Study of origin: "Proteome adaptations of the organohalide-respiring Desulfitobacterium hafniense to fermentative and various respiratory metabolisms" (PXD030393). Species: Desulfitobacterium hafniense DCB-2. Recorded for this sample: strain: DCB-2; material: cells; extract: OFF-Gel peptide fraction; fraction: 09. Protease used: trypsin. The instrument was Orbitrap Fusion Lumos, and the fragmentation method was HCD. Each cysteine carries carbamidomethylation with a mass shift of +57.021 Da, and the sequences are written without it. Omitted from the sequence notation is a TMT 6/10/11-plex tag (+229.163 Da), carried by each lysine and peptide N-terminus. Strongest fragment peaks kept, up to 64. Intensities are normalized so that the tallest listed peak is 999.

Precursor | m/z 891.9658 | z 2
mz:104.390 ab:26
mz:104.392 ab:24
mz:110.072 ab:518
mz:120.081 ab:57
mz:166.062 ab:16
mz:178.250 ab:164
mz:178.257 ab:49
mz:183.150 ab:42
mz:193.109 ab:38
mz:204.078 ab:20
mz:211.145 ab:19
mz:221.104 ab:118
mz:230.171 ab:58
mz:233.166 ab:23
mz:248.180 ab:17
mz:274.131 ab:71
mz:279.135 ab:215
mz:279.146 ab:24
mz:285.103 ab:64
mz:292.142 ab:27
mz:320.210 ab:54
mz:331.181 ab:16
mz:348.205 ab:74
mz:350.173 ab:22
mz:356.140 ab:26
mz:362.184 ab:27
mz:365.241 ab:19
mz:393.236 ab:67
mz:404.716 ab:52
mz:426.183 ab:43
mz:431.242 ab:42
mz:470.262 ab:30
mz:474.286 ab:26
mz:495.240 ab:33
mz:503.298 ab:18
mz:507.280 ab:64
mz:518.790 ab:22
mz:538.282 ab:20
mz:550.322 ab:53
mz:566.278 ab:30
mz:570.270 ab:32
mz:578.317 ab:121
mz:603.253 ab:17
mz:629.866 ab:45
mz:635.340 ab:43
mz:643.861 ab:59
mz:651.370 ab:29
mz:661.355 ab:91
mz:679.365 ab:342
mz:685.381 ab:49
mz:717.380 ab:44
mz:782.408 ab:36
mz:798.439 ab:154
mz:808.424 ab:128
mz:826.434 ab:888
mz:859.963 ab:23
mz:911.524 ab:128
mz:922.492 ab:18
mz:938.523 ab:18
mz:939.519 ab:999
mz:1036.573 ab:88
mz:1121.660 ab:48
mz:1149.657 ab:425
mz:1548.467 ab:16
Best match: YNATFIPLHM[Oxidation]APY
Posterior probability: 0.99
Not ruled out: none found
Modified residues: oxidation on M10
Molecular formula: C82[13C]4H124N17[15N]O21S
Theoretical neutral mass: 1781.9014 Da
Precursor error: +8.8 ppm
Share of listed intensity explained: 81%
Protein match: Uroporphyrinogen decarboxylase (URO-D) domain-containing protein (Dhaf_3885, B8FSB3)
Taxon: Desulfitobacterium hafniense
Peptide ends: one end was not made by the enzyme
Peak identities: 939.519: b6 | 826.434: b5 | 110.072: imm H | 1149.657: b8 | 679.365: b4 | 279.135: y2 | 798.439: a5 | 911.524: a6 | 808.424: b5-H2O | 578.317: b3 | 661.355: b4-H2O | 1036.573: b7 | 348.205: internal PLH | 393.236: b1 | 285.103: internal HM[Oxidation] | 507.280: b2 | 643.861: b9++ | 230.171: whole tag | 120.081: imm F | 550.322: a3 | 1121.660: a8 | 717.380: b10++ | 183.150: internal IP-CO | 495.240: internal PLHM[Oxidation] | 570.270: y5-CH4SO | 566.278: internal PLHM[Oxidation]A | 651.370: a4 | 356.140: internal HM[Oxidation]A | 859.963: parent-CH4SO++ | 350.173: y3 | 211.145: internal IP | 365.241: a1 | 922.492: b6-NH3